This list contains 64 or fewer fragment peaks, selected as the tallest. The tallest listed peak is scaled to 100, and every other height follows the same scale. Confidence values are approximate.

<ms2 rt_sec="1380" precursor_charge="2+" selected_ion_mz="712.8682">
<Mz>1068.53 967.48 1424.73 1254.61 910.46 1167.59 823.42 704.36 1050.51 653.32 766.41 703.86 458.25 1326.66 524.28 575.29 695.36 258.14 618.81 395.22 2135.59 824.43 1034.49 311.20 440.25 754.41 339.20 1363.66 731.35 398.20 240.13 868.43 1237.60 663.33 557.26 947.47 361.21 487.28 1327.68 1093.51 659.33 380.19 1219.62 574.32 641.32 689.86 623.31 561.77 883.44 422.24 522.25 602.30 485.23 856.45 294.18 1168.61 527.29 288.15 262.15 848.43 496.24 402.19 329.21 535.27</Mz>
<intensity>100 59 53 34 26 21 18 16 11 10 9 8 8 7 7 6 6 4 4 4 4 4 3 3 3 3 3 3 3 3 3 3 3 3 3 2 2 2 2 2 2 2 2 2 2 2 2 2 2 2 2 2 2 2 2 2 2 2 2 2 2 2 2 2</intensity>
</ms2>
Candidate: VASVTGSGLEYVSR (prob. 0.99)
Modified residues: none
Monoisotopic mass: 1423.7307 Da
Matched intensity: 83%
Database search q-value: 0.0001
From protein: Mitochondrial import inner membrane translocase subunit TIM44 (PDIGIT_LOCUS960, A0A9W4U5B5)
Protein positions: 301-314
Organism: Periconia digitata
Annotation:
mz,ion
262.15,y2+
524.28,y4+
653.32,y5+
766.41,y6+
823.42,y7+
910.46,y8+
967.48,y9+
1068.53,y10+
1167.59,y11+
1254.61,y12+
663.33,y13++
258.14,b3+
458.25,b5+
602.30,b7+
659.33,b8+
1050.51,y10-H2O+
575.29,y11-H2O++
1237.60,y12-NH3+
618.81,y12-H2O++
240.13,b3-H2O+
339.20,b4-H2O+
440.25,b5-H2O+
641.32,b8-H2O+
754.41,b9-H2O+
883.44,b10-H2O+
574.32,a7+
703.86,precursor-H2O++
704.36,precursor-NH3++
1424.73,precursor+

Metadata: Sample from Periconia digitata. The sample: strain: Y3 (CNCM I-4278); material: mycelium. Proteolysis was carried out with trypsin. The measurements were made on timsTOF Pro.